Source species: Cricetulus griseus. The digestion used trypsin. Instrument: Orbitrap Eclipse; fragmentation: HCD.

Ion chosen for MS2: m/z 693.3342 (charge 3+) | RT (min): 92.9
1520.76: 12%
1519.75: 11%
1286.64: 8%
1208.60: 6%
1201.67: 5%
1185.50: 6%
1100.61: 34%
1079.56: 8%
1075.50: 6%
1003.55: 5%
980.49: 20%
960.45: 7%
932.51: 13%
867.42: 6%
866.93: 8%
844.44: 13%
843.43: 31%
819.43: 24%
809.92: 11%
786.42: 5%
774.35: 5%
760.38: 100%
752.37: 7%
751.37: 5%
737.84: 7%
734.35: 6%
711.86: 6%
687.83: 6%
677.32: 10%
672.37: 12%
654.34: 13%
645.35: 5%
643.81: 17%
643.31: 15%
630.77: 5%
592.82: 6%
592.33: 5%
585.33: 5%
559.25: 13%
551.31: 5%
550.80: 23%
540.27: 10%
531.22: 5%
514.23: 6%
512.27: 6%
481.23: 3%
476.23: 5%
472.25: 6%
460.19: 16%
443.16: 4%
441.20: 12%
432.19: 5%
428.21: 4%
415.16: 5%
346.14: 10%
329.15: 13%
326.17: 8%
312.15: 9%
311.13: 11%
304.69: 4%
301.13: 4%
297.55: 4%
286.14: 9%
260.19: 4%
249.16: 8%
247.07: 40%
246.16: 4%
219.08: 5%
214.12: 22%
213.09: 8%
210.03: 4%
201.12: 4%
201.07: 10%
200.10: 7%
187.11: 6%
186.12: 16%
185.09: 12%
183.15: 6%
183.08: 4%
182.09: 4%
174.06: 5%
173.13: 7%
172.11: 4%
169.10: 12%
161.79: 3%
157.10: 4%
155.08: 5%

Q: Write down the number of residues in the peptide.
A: Residues: 18.

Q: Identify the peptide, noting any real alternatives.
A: MDVNVPDVEVHGPEWNLK, secure

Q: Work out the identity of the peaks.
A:
760.38  y13^2+
247.07  b2
843.43  y7
980.49  y8
460.19  b4
654.34  y11^2+
329.15  DVN internal
559.25  b5
1520.76  y13 13C
441.20  PDVE internal
1519.75  y13
809.92  y14^2+
540.27  PDVEV internal
346.14  b3
677.32  PDVEVH internal
312.15  VPD internal
1079.56  y9
866.93  y15^2+
1208.60  y10
711.86  y12^2+
786.42  y6
219.08  a2
751.37  y13-18^2+
432.19  a4
428.21  DVNV internal
260.19  y2
443.16  b4-17

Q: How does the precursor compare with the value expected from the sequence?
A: The calculated m/z equals 693.3386; accordingly, the error equals -6.3 ppm.

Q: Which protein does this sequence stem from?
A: Neuroblast differentiation-associated protein AHNAK isoform X20 (Ahnak, A0A9J7GVT0), residues 612 to 629; number of other genes with the same peptide: 1.

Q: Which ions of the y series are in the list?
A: y2, y6, y7, y8, y9, y10, y11, y12, y13, y14 and y15.

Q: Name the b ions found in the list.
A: b2, b3, b4 and b5.